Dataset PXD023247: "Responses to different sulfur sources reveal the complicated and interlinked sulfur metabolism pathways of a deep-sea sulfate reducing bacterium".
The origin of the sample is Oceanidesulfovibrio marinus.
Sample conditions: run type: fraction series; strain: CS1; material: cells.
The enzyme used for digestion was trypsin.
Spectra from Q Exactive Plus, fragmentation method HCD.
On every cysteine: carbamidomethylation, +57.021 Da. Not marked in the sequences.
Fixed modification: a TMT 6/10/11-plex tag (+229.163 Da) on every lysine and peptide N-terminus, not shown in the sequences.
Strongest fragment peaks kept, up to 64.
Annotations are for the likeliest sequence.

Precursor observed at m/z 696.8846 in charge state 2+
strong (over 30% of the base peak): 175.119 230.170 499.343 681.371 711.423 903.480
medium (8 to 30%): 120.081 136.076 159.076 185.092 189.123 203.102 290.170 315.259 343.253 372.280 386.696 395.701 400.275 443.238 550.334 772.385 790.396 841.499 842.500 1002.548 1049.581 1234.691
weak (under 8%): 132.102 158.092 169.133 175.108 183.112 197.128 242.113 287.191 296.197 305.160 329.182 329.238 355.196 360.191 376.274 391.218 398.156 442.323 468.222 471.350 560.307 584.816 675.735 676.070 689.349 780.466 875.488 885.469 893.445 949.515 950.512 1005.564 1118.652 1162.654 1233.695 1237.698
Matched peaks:
- 230.17: whole tag
- 903.48: b6
- 790.40: b5
- 400.28: b2
- 1002.55: b7
- 772.39: b5-H2O
- 290.17: y3
- 189.12: y2
- 372.28: a2
- 689.35: b4
- 391.22: y4
- 132.10: y1
- 560.31: b3
- 885.47: b6-H2O
- 875.49: a6
- 329.24: b1
Peptide matches:
* VACETLVTTGL (99%)
Calculated mass: 1391.7533 Da
Bonds covered: 10 of 10
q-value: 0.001
Peptide ends: one end was not made by the enzyme
Stretches of unproven order: none